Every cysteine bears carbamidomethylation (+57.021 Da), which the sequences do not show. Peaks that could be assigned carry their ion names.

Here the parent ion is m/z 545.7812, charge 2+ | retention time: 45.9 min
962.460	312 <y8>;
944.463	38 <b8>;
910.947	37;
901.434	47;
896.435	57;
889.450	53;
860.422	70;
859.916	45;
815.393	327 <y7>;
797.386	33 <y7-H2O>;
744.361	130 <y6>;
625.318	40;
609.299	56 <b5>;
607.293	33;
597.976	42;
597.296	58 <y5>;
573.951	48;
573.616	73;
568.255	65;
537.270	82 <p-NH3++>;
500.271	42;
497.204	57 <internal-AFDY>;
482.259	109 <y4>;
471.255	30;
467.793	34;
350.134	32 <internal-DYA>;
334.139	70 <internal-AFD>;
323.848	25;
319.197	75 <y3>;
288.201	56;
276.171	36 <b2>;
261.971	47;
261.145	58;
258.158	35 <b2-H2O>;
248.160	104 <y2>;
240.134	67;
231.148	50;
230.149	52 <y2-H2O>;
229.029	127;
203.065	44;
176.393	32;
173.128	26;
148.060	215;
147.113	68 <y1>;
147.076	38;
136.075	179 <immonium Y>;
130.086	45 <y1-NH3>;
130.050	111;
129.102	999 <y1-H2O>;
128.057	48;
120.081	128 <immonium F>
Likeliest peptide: KFAFDYATK
Assignment confidence: 99%
PTMs: none
Chemical formula: C53H75N11O14
Share of listed intensity explained: 65%
Backbone bonds with an ion: 8 of 8
From protein: Isocitrate dehydrogenase [NAD] subunit beta, mitochondrial (IDH3B, O43837)
Protein positions: 199-207
Species: Homo sapiens
Precursor neutral mass: 1089.548 Da
Residues whose order the peaks leave open: none

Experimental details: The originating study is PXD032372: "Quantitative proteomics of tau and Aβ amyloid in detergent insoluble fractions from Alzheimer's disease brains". This one is from Homo sapiens. The sample: material: frontal cortex; clinical group: Alzheimer's disease. Cleavage enzyme: Lys-N. The fragmentation method was HCD, and the measurements were made on Orbitrap Eclipse.